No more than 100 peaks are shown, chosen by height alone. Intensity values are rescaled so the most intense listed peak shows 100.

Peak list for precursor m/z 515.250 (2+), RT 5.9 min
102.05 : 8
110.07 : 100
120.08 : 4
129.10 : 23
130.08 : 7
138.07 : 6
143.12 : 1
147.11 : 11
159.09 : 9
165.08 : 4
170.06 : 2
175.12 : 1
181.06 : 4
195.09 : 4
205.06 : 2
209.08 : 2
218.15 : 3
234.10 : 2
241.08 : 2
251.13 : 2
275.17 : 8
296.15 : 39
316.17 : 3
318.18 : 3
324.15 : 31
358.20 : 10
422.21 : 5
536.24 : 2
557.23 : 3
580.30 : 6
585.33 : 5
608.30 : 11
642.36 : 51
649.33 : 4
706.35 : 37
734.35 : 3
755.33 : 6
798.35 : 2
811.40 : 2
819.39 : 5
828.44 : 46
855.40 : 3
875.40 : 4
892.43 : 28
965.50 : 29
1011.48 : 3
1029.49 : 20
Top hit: HWGGGIM(ox)GAK
How sure: near certain
Modifications: oxidation on M7
Formula: C45H68N14O12S
Bond coverage: 7 of 9
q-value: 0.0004
Precursor neutral mass: 1028.485 Da
Assignments:
110.07 immonium H
147.11 y1
159.09 immonium W
205.06 int(M(ox)G)
218.15 y2
275.17 y3
296.15 a2
324.15 b2
422.21 y4
580.30 a6
585.33 y7-CH4SO
608.30 b6
642.36 y8-CH4SO
649.33 y7
706.35 y8
755.33 b7
819.39 b9-CH4SO
828.44 y9-CH4SO
875.40 y9-NH3
892.43 y9
1029.49 precursor

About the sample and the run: Digestion of the proteins employed trypsin.